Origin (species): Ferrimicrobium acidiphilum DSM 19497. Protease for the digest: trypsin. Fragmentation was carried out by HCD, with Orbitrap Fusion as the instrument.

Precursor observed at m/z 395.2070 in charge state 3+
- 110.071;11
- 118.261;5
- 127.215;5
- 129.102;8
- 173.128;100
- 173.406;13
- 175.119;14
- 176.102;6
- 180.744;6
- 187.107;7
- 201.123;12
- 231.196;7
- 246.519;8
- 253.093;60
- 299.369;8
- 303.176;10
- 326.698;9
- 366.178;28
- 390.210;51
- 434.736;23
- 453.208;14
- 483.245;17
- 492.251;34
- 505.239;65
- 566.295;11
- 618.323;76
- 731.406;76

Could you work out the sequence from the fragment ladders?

Converting the precursor at m/z 395.2070 (3+) to neutral mass gives 1182.599 Da.

y ladder (C-terminus first), start = water + proton (19.018):
y1 175.119: +156.101 = R
y2 303.176: +128.057 = Q
y3 390.210: +87.034 = S
y4 505.239: +115.029 = D
y5 618.323: +113.084 = L/I
y6 731.406: +113.083 = L/I
Whole peptide (MH+) minus the last y ion: 452.20 = a stretch that the mass alone does not identify

b ions in order from the N-terminus, measured from a proton (1.007):
b2 201.123: +200.116 = a gap that may be L/I + S, or T + V (this step gives no order)
b4 453.208: +252.085 = a gap that may be D + H (this step gives no order)
b5 566.295: +113.087 = L/I

Result: [200.116][252.085]LLDSQR, incomplete where a mass is shown. I and L are not distinguished.

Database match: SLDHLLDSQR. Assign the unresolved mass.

200.116 Da is SL, whose residues add up to 200.116.
252.085 Da is DH, whose residues add up to 252.086.
Calculated mass 1182.599 Da; observed 1182.599 Da.

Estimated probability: 0.99
Peak assignments: 175.119 = y1 | 303.176 = y2 | 390.210 = y3 | 505.239 = y4 | 618.323 = y5 | 731.406 = y6 | 434.736 = y7^2 | 492.251 = y8^2 | 201.123 = b2 | 453.208 = b4 | 566.295 = b5 | 483.245 = y8-H2O^2 | 173.128 = a2 | 253.093 = internal DH | 366.178 = internal LDH | 110.071 = immonium H